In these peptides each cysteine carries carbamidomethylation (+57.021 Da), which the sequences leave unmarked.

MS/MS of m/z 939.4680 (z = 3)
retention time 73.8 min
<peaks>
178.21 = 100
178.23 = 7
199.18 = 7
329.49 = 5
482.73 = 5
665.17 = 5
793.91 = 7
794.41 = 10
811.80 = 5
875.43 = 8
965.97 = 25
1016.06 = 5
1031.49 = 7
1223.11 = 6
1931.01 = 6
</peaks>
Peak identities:
875.43,y8
793.91,y14²⁺
965.97,y17²⁺ +PCS
1031.49,y18²⁺ +M
199.18,a2
794.41,y14²⁺ 13C
Possible identities:
1. LLEAQSLMPCSPK[GG]TTAVEDTVQAGR (confidence 60%)
2. none of these (confidence 40%)
Precursor neutral mass: 2815.382 Da

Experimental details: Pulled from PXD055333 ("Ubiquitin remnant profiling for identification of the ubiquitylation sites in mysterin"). Origin (species): Homo sapiens. Recorded for this sample: strain: HEK293T; material: cells; genotype: mysterin RING finger mutant (H4014N) overexpression; extract: K-ε-GG ubiquitin remnant peptide enrichment. Enzyme used for proteolysis: trypsin. Instrument: Orbitrap Fusion Lumos; fragmentation: HCD.